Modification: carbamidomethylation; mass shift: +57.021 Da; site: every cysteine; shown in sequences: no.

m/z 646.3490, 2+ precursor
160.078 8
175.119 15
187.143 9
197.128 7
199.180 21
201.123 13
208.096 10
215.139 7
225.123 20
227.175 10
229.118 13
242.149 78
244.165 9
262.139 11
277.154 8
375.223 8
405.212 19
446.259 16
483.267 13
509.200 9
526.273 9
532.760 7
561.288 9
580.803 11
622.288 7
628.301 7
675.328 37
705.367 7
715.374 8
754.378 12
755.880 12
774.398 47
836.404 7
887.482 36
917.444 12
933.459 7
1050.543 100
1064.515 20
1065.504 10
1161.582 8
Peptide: LQYLVNDALDK
P(correct): 99%
Chemical formula: C58H94N14O19
Share of listed intensity explained: 64%
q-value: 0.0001
Order taken from the database: L1-Q2, D10-K11
Fragment annotation: y2 at 262.139, y3 at 375.223, y4 at 446.259, y5 at 561.288, y6 at 675.328, y7 at 774.398, y8 at 887.482, y9 at 1050.543, b2 at 242.149, b3 at 405.212, y10-NH3 at 1161.582, y10-H2O^2+ at 580.803, b2-NH3 at 225.123, LD-CO internal at 201.123, LD internal at 229.118, YL internal at 277.154

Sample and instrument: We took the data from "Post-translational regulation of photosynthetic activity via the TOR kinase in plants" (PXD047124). organism=Nicotiana benthamiana. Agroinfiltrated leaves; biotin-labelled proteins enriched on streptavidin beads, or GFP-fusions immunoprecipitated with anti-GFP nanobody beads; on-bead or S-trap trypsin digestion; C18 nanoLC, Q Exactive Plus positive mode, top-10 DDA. The sample: material: leaf; treatment: biotin labelling; extract: streptavidin enrichment of biotinylated proteins. The digest was prepared with trypsin. The technique used to fragment the peptides was HCD.